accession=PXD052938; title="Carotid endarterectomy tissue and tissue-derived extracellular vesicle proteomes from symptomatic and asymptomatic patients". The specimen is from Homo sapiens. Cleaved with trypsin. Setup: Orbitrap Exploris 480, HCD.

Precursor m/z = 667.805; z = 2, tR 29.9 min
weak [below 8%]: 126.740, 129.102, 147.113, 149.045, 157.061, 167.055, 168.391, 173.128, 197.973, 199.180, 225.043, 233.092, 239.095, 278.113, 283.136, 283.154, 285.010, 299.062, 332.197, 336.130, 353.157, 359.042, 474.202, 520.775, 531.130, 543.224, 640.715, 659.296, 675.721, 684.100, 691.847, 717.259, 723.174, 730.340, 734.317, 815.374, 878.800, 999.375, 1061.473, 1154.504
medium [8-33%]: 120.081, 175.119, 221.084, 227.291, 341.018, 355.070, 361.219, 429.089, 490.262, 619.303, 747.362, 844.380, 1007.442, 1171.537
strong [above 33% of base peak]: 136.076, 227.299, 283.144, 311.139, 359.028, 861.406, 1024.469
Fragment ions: 120.081 -> F immonium, 136.076 -> Y immonium, 175.119 -> y1, 278.113 -> YN internal, 283.144 -> a2, 311.139 -> b2, 361.219 -> y3, 474.202 -> b3, 490.262 -> y4, 619.303 -> y5, 659.296 -> precursor-NH3 2+, 730.340 -> y6-NH3, 747.362 -> y6, 844.380 -> y7-NH3, 861.406 -> y7, 1007.442 -> y8-NH3, 1024.469 -> y8, 1154.504 -> y9-NH3, 1171.537 -> y9
Proposed peptides:
1. YFYNQEESVR (0.99)
Calculated mass: 1333.5939 Da; Matched intensity: 58%; Cleavages seen: 8 of 9; From protein: HLA class II histocompatibility antigen, DRB1 beta chain (HLA-DRB1, P01911); Location: 59-68; Species: Homo sapiens; Residues the ladder does not order: S8-V9